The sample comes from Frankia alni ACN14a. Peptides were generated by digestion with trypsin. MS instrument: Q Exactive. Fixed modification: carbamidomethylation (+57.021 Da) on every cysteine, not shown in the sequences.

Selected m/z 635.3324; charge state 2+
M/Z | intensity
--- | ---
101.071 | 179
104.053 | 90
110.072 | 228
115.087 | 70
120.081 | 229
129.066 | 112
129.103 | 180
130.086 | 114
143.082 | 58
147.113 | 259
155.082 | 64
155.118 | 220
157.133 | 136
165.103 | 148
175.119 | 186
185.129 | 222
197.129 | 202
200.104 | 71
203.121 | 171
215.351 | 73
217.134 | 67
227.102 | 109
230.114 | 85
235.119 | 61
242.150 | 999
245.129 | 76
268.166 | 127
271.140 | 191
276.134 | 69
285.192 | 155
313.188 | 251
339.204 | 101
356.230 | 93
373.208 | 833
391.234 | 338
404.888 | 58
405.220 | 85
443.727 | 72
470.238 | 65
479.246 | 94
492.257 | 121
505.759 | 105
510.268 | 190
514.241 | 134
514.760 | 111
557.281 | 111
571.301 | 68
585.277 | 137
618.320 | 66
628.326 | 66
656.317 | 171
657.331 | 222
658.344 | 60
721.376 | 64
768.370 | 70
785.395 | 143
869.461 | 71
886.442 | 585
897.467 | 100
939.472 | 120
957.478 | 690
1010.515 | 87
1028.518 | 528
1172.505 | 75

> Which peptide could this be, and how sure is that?
1) GALAATQFHPEK [confident]

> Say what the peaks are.
y1 at 147.113; y3 at 373.208; y4 at 510.268; y5 at 657.331; y6 at 785.395; y7 at 886.442; y7^2 at 443.727; y8 at 957.478; y8^2 at 479.246; y9 at 1028.518; y9^2 at 514.760; y10^2 at 571.301; b2 at 129.066; b3 at 242.150; b4 at 313.188; b9 at 897.467; y1-H2O at 129.103; y1-NH3 at 130.086; y4-H2O at 492.257; y6-NH3 at 768.370; y8-H2O at 939.472; y8-H2O^2 at 470.238; y9-H2O at 1010.515; y9-H2O^2 at 505.759; a2 at 101.071; a4 at 285.192; a9 at 869.461; int. AA-CO at 115.087; int. AA at 143.082; int. AL-CO at 157.133; int. AL at 185.129; int. PE at 227.102; int. TQ at 230.114; int. HP at 235.119; int. QF at 276.134; int. TQFH at 514.241; Imm-H at 110.072; Imm-F at 120.081